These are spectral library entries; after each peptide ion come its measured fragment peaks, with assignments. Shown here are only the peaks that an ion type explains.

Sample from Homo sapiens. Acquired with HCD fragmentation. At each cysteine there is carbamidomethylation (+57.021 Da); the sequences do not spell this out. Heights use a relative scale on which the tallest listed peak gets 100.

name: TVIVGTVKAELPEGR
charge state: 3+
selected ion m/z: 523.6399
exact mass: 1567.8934
M/Z,abundance,label
173.129,100,a2
175.120,5,y1
185.166,17,internal VI-CO
201.124,40,b2
213.160,9,internal VI
228.172,4,internal VK
232.141,23,y2
240.135,11,internal VGT-H2O
258.144,4,internal VGT
314.208,8,b3
371.230,4,internal IVGT
441.207,3,y4-NH3
450.252,8,y8++
458.237,23,y4
569.816,6,y11-H2O++
571.321,20,y5
578.821,11,y11++
619.347,4,y12-H2O++
628.355,9,y12++
682.356,3,y6-H2O
683.337,6,y6-NH3
684.899,11,y13++
685.399,11,y13++ isotope
700.364,16,y6
771.401,36,y7
899.498,20,y8
998.568,6,y9
1156.640,5,y11
Confidence: 0.99

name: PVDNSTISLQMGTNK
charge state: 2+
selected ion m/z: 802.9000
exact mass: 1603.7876
M/Z,abundance,label
129.103,8,y1-H2O
147.114,11,y1
169.134,97,a2
197.129,49,b2
261.157,9,y2
312.156,24,b3
419.225,17,y4
426.197,21,b4
550.266,26,y5
678.331,20,y6
791.412,19,y7
878.443,100,y8
991.526,26,y9
1092.568,43,y10
1179.594,22,y11
1408.676,64,y13
Confidence: 0.99

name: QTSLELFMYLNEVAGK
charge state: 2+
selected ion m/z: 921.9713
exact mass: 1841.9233
M/Z,abundance,label
120.081,27,Imm-F
129.102,20,y1-H2O
136.076,18,Imm-Y
202.119,19,a2
204.135,40,y2
212.103,29,b2-H2O
213.087,20,b2-NH3
230.114,59,b2
243.134,37,internal LE
275.171,69,y3
299.135,32,b3-H2O
330.166,23,internal SLE
343.162,16,internal NEV
374.240,39,y4
412.219,25,b4-H2O
413.203,58,b4-NH3
503.286,21,y5
541.262,40,b5-H2O
542.247,62,b5-NH3
559.273,17,b5
617.326,57,y6
654.347,26,b6-H2O
655.334,29,b6-NH3
730.410,51,y7
801.414,17,b7-H2O
802.403,20,b7-NH3
893.473,75,y8
912.965,34,precursor-H2O++
1024.514,84,y9
1171.583,100,y10
1284.667,53,y11
1413.708,31,y12
Confidence: 0.99